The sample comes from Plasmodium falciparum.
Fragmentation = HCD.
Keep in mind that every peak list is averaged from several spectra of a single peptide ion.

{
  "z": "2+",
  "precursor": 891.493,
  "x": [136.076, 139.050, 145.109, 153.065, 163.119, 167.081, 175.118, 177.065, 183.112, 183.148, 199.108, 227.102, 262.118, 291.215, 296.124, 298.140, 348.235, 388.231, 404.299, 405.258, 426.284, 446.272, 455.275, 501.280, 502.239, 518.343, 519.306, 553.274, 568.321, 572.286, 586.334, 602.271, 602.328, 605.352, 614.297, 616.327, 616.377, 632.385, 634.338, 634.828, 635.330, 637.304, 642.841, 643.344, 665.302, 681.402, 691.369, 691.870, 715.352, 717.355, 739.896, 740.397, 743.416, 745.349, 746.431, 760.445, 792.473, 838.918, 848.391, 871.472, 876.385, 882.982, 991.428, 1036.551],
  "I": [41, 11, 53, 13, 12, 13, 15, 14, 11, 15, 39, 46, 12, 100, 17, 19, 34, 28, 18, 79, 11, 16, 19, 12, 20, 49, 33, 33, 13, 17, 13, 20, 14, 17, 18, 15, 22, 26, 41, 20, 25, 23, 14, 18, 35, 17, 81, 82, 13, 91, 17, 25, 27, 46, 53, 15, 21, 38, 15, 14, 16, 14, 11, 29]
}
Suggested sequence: [iTRAQ4plex]-LFNNIFEQNLNK[iTRAQ4plex]
Certainty: near certain, 99%
Next best: none close
PTMs: an iTRAQ 4-plex tag on the N-terminus and an iTRAQ 4-plex tag on K12 | Molecular formula: C76[13C]6H128N20[15N]2O22 | Intensity explained: 30%
Peak annotations: 291.215 = y1 | 518.343 = y3 | 632.385 = y4 | 760.445 = y5 | 1036.551 = y7 | 405.258 = b2 | 519.306 = b3 | 746.431 = b5 | 388.231 = y2-17 | 743.416 = y5-17 | 871.472 = y6-18 | 616.327 = b4-17 | 882.982 = prec-17^2 | 145.109 = cleaved tag